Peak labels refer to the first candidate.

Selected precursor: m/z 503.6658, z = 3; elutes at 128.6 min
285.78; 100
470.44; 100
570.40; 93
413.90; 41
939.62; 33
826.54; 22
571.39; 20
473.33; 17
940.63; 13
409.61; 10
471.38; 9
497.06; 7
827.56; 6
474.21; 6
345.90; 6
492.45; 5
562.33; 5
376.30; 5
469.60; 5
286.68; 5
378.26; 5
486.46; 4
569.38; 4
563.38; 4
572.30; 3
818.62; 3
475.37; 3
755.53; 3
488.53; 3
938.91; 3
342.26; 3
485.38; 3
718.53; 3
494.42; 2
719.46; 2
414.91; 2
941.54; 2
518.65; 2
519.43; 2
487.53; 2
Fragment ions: 285.78 -> y3²⁺ | 470.44 -> b7²⁺ | 570.40 -> y3 | 413.90 -> b6²⁺ | 939.62 -> b7 | 826.54 -> b6 | 571.39 -> y3+i | 473.33 -> y2 | 940.63 -> b7+i | 827.56 -> b6+i | 474.21 -> y2+i | 376.30 -> y1 | 755.53 -> b5 | 342.26 -> y4²⁺
Sequences that fit:
1) (+229.16)-VIIAEALPPK(+229.16), probability 0.99
PTMs: a TMT 6/10/11-plex tag on the N-terminus and a TMT 6/10/11-plex tag on K10
Error: +0.8 ppm
Bond coverage: 5 of 9
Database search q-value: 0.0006
Organism: Homo sapiens
Order taken from the database: V1-E5

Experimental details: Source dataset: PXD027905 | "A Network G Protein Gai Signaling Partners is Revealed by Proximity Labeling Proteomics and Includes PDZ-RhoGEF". Material from Homo sapiens was analysed. Enzymatic digestion was performed using trypsin. MS/MS on Orbitrap Fusion, fragmentation by CID. Fragment tolerance: 0.5 m/z.